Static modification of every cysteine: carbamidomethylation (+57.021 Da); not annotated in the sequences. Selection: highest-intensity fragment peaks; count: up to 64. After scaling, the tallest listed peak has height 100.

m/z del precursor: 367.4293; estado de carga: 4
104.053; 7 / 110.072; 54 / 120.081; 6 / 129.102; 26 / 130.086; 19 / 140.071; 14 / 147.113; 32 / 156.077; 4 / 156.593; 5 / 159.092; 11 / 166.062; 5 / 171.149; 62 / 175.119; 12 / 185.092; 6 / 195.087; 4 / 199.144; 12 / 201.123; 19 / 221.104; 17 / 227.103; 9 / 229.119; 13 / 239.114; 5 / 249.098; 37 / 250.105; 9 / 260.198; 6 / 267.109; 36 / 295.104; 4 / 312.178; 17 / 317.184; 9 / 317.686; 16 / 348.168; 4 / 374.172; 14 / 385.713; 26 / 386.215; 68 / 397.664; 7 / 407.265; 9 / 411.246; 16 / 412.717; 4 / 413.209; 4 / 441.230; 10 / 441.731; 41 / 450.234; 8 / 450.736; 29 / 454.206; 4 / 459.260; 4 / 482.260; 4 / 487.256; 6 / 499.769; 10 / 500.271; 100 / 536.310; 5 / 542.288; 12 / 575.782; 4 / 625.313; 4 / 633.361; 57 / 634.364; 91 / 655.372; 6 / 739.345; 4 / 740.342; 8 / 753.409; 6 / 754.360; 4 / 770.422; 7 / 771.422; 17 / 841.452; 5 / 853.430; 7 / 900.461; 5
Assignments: 104.053 = Imm-M; 110.072 = Imm-H; 156.593 = y2++; 159.092 = Imm-W; 175.119 = y1; 312.178 = y2; 397.664 = b7-H2O++; 411.246 = y3; 412.717 = y6-NH3++; 454.206 = b8-H2O++; 542.288 = y4; 575.782 = y9++; 655.372 = y5; 841.452 = y6
Call: QTSDGHWLMVHR (99%)
Theoretical neutral mass: 1465.6885 Da; Bonds covered: 7 of 11; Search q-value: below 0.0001; Precursor neutral mass: 1465.688 Da; Residues the ladder does not order: Q1-S3, D4-H6
Apparently also in the isolation window: VVEHPEFLK, charge 3, m/z 366.54; its peaks: 147.113 = y1; 199.144 = b2; 260.198 = y2; 407.265 = y3; 536.310 = y4; 633.361 = y5; 770.422 = y6

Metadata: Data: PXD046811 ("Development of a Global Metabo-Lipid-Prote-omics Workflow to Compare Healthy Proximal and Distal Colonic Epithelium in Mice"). The biological source of the sample is Mus musculus. Sample conditions: genotype: wild type; health: healthy. The protease used was trypsin. MS instrument: Q Exactive HF-X | fragmentation: HCD.